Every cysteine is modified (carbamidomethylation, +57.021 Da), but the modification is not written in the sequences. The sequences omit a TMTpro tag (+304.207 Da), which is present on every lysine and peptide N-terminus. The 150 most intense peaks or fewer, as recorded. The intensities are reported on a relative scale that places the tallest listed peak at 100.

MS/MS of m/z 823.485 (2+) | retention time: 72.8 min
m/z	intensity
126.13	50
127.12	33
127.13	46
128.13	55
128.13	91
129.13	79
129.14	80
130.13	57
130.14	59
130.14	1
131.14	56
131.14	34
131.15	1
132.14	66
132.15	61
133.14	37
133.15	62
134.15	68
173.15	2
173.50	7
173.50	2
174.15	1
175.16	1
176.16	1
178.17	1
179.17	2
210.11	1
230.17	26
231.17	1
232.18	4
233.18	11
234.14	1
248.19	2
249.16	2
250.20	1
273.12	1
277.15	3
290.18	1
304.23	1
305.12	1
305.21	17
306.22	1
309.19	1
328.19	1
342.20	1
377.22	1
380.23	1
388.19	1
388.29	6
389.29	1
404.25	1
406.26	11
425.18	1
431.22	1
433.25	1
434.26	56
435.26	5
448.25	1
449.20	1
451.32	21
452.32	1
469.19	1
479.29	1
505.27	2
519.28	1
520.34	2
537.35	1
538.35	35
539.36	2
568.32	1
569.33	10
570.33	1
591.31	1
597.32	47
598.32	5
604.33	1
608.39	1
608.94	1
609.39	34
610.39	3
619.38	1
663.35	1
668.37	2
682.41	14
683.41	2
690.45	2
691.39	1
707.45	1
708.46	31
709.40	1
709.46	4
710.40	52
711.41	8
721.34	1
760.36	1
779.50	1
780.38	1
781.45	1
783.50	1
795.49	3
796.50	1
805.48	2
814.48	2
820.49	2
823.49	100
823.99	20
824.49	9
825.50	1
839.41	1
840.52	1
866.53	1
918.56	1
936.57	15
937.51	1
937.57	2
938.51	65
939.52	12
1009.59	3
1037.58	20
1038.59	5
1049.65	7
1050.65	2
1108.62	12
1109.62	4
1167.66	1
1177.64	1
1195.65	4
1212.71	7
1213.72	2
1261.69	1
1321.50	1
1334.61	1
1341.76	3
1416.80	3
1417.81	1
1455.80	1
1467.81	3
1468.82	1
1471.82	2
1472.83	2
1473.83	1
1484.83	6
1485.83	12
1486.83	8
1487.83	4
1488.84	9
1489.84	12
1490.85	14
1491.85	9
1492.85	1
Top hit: EYLIDVASK (confidence 99%)
PTMs: only the fixed ones | Formula: C63[13C]14H126N12[15N]4O22 | Calculated monoisotopic mass: 1644.9584 Da | Bonds covered: 7 of 8 | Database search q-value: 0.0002 | From protein: Wolframin ER transmembrane glycoprotein (Wfs1, E9PT53) | Organism: Rattus norvegicus | Neutral mass: 1644.955 Da | Residues whose order the peaks leave open: I4-D5
Assignments:
- 823.49: precursor++
- 128.13: reporter ion
- 129.14: reporter ion
- 129.13: reporter ion
- 134.15: reporter ion
- 132.14: reporter ion
- 938.51: b(5)
- 133.15: reporter ion
- 132.15: reporter ion
- 130.14: reporter ion
- 130.13: reporter ion
- 131.14: reporter ion
- 434.26: b(1)
- 128.13: reporter ion
- 710.40: b(3)
- 126.13: reporter ion
- 597.32: b(2)
- 127.13: reporter ion
- 133.14: reporter ion
- 538.35: y(2)
- 609.39: y(3)
- 131.14: reporter ion
- 127.12: reporter ion
- 708.46: y(4)
- 451.32: y(1)
- 1037.58: b(6)
- 823.99: precursor++ 13C
- 305.21: cleaved tag
- 936.57: y(6)
- 682.41: a(3)
- 939.52: b(5) 13C
- 1108.62: b(7)
- 406.26: a(1)
- 569.33: a(2)
- 824.49: precursor++ 13C2
- 711.41: b(3) 13C
- 1049.65: y(7)
- 1212.71: y(8)
- 1038.59: b(6) 13C
- 435.26: b(1) 13C
- 598.32: b(2) 13C
- 1109.62: b(7) 13C
- 1195.65: b(8)
- 709.46: y(4) 13C
- 1009.59: a(6)
- 610.39: y(3) 13C
- 277.15: internal-YL
- 937.57: y(6) 13C
- 805.48: b(4)-H2O
- 249.16: internal-YL-CO
- 539.36: y(2) 13C
- 814.48: precursor-H2O++
- 683.41: a(3) 13C
- 1050.65: y(7) 13C
- 520.34: y(2)-H2O
- 1213.72: y(8) 13C
- 505.27: internal-YLID
- 690.45: y(4)-H2O
- 342.20: internal-LID
- 452.32: y(1) 13C
- 1167.66: a(8)
- 1177.64: b(8)-H2O
- 306.22: cleaved tag 13C
- 570.33: a(2) 13C
- 918.56: y(6)-H2O
- 131.15: reporter ion
- 328.19: internal-IDV
- 130.14: reporter ion

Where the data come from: The sample was prepared from Rattus norvegicus. Sample conditions: material: whole brain. Protein digestion was performed with trypsin. Spectra were recorded on Orbitrap Fusion using HCD fragmentation.